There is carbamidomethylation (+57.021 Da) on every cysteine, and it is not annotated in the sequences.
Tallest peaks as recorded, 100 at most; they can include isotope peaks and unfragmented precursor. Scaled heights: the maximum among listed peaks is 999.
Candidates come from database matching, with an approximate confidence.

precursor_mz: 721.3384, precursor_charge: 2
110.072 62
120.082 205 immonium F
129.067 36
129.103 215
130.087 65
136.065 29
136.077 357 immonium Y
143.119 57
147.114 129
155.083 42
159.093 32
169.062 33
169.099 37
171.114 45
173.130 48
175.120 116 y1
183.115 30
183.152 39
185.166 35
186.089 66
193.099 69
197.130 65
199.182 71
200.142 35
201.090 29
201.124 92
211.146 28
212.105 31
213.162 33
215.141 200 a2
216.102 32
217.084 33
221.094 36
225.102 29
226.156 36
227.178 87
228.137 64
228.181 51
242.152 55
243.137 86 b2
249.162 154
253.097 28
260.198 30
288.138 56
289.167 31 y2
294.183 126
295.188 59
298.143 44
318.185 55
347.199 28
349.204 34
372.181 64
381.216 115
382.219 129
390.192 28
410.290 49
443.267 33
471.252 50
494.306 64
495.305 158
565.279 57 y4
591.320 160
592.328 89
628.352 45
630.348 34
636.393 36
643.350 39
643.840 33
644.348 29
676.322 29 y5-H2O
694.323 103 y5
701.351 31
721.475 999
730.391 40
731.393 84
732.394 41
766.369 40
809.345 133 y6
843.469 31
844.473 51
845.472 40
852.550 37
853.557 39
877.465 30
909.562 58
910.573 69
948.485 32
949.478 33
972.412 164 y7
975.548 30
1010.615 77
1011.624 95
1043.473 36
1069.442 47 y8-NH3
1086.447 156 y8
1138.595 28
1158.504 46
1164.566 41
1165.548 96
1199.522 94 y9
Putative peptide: EILNYDEFENR (confidence 99%)
Theoretical neutral mass: 1440.6521 Da
Precursor mass error: +7.0 ppm
Explained intensity: 24%
Bonds covered: 8 of 10
Precursor neutral mass: 1440.662 Da
Order taken from the database: E1-I2, F8-E9

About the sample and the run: The digesting enzyme was trypsin. For these measurements the instrument was Orbitrap Fusion Lumos and fragmentation was done by HCD.